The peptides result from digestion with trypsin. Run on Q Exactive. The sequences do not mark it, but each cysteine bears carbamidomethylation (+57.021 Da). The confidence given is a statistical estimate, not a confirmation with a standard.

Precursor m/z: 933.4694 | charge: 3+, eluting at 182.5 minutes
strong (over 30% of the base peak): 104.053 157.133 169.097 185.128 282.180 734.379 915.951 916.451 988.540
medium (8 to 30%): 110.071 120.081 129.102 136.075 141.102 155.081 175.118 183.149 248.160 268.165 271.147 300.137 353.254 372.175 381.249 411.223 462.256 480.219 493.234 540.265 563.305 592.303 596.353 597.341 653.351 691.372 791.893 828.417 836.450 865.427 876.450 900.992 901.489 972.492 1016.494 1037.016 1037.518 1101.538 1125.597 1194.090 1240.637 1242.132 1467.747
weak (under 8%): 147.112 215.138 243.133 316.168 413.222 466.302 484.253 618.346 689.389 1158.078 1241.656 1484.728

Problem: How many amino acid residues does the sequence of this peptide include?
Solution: 27 residues in total.

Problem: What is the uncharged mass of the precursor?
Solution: 2797.386 Da, from (m/z − 1.00728) × 3.

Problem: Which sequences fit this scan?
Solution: ALMPALEELTFDPSSAHPSLVVSSSGR, firm

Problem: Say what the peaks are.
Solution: imm M = 104.05; imm H = 110.07; imm F = 120.08; int(PA-CO) = 141.10; a2 = 157.13; int(PA) = 169.10; y1 = 175.12; b2 = 185.13; int(LT) = 215.14; int(LE) = 243.13; int(PAL) = 282.18; int(MPA) = 300.14; b3 = 316.17; int(LEE) = 372.18; int(PALE) = 411.22; b4 = 413.22; int(PSSAH) = 480.22; b5 = 484.25; y5 = 493.23; int(PALEE) = 540.27; y11 2+ = 563.31; y6 = 592.30; b6 = 597.34; int(PALEEL) = 653.35; y7 = 691.37; y15 2+ = 734.38; y16 2+ = 791.89; y24 3+ = 828.42; y17 2+ = 865.43; y18 2+ = 915.95; y18 2+ isotope = 916.45; y19 2+ = 972.49; y10 = 988.54; y20 2+ = 1037.02; y20 2+ isotope = 1037.52; y21 2+ = 1101.54; y11 = 1125.60; y22 2+ = 1158.08; y24 2+ = 1242.13; y15 = 1467.75